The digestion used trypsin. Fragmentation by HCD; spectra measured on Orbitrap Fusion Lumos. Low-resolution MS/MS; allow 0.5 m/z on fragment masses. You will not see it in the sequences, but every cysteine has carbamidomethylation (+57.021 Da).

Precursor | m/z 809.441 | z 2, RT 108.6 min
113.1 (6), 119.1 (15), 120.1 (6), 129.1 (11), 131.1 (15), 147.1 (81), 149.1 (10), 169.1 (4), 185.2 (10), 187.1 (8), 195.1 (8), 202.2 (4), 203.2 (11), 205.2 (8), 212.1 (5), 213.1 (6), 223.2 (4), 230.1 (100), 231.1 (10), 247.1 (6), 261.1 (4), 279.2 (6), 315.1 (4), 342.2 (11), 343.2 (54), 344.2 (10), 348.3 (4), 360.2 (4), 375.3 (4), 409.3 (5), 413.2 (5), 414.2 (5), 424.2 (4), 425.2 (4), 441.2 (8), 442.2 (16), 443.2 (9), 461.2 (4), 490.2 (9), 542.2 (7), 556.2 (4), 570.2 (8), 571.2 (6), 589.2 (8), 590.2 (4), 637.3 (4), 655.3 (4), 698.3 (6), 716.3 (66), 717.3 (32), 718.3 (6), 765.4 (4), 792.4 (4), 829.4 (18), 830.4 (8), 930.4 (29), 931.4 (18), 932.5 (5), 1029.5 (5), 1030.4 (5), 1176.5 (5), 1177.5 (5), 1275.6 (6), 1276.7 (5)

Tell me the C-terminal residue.
K, that is, lysine.

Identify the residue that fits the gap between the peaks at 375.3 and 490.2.
With a residue mass of 115.0, aspartate (D) matches the gap of 114.9.

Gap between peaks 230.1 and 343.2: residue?
Measured gap 113.1 versus residue mass 113.1: a match to leucine or isoleucine (L/I).

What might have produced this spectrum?
  TQIVFVTLPEDVEK (near certain)

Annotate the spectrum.
230.1  b_2
147.1  y_1
716.3  y_6
343.2  b_3
717.3  y_6 isotope
930.4  y_8
829.4  y_7
931.4  y_8 isotope
442.2  b_4
129.1  y_1-H2O
490.2  y_4
830.4  y_7 isotope
589.2  b_5
213.1  b_2-NH3
698.3  y_6-H2O
1275.6  y_11
120.1  imm F
1176.5  y_10
1029.5  y_9
414.2  a_4
1177.5  y_10 isotope
212.1  b_2-H2O
1276.7  y_11 isotope
424.2  b_4-H2O
375.3  y_3
202.2  a_2
590.2  b_5 isotope
315.1  a_3

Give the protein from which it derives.
steroid 11beta-monooxygenase (Cyp11b1, Q3TG86), residues 88 to 101.

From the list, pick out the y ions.
y1, y3, y4, y6, y7, y8, y9, y10 and y11.